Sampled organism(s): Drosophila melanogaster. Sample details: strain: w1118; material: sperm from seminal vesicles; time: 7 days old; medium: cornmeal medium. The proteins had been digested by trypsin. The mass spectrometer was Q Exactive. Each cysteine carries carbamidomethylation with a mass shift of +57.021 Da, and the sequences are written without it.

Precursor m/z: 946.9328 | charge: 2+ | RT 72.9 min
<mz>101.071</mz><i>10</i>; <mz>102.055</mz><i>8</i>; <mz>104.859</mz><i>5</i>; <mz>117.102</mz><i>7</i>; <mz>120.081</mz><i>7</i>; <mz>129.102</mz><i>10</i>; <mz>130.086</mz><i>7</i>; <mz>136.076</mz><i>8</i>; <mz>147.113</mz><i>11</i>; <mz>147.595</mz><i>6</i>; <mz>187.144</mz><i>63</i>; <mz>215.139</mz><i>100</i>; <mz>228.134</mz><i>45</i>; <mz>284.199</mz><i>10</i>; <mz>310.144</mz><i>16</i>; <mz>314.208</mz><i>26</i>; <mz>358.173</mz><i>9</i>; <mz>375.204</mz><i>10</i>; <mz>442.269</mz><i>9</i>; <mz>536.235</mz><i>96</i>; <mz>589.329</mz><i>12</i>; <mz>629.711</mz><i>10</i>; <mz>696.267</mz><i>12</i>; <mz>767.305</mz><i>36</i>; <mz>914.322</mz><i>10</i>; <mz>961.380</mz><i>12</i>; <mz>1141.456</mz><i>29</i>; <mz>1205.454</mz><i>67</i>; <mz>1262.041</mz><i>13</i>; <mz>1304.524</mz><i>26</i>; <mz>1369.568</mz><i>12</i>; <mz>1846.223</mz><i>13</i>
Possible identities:
* TLVQFVYQM[+15.9949]ACPEM[+31.9898]K (90%)
Formula: C82H129N19O26S3
Backbone bonds with an ion: 10 of 14
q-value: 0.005
From protein: Cytosol aminopeptidase (S-Lap7, Q500X4)
Location: 513-527
Order not shown by the fragments: T1-L2, Y7-M9, P12-E13
Identified fragments: 215.139 -> b2; 536.235 -> y4; 1205.454 -> y9; 187.144 -> a2; 228.134 -> int. VQ; 767.305 -> y6; 1141.456 -> y9-CH4SO; 1304.524 -> y10; 314.208 -> b3; 310.144 -> y2; 589.329 -> b5; 696.267 -> y5; 147.113 -> y1; 101.071 -> Q immonium; 129.102 -> y1-H2O; 375.204 -> int. VQF; 442.269 -> b4; 136.076 -> Y immonium; 102.055 -> E immonium; 120.081 -> F immonium; 130.086 -> y1-NH3